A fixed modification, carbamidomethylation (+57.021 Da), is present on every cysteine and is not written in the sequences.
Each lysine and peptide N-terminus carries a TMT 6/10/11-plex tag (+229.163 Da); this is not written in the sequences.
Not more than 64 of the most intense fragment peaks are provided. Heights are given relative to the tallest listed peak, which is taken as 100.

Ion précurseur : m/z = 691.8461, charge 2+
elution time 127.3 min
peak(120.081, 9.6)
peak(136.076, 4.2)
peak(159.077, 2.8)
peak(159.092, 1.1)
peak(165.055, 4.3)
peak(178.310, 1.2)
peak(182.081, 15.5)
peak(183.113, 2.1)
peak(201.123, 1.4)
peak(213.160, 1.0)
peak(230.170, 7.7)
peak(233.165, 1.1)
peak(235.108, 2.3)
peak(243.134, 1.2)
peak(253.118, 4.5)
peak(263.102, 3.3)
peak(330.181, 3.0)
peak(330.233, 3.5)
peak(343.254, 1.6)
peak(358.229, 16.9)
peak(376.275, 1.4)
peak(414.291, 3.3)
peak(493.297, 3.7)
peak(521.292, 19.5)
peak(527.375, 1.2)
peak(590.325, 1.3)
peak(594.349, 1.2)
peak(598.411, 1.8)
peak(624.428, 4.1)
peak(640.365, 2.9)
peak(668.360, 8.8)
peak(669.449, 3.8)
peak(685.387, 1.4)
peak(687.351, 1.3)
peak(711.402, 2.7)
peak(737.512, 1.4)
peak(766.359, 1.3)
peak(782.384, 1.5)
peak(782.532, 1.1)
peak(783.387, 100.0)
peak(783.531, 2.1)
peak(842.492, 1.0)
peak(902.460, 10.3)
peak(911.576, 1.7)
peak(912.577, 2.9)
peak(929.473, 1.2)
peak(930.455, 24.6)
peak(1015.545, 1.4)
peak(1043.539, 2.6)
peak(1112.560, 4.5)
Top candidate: QYFDFLSAY 99%
PTMs: only the fixed ones
Formula: C65[13C]4H92N11[15N]O18
Calculated mass: 1381.6757 Da
Bond coverage: 8 of 8
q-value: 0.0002
Cleavage: one end was not made by the enzyme
Identified fragments: {"783.39": "b4", "930.46": "b5", "521.29": "b2", "358.23": "b1", "182.08": "y1", "902.46": "a5", "120.08": "immonium F", "668.36": "b3", "230.17": "whole tag", "1112.56": "b7-H2O", "253.12": "y2", "136.08": "immonium Y", "493.30": "a2", "330.23": "a1", "263.10": "int(FD)", "640.37": "a3", "159.08": "int(SA)", "1043.54": "b6", "235.11": "y2-H2O", "183.11": "int(LS-H2O)", "201.12": "int(LS)", "1015.55": "a6", "766.36": "b4-NH3"}

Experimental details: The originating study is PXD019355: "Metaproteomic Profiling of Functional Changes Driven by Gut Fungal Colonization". The analysed material came from Mus musculus. Sample conditions: material: jejunal tissue. The protein sample was treated with trypsin for digestion. The instrument in this experiment was Orbitrap Fusion Lumos; ions were fragmented by HCD.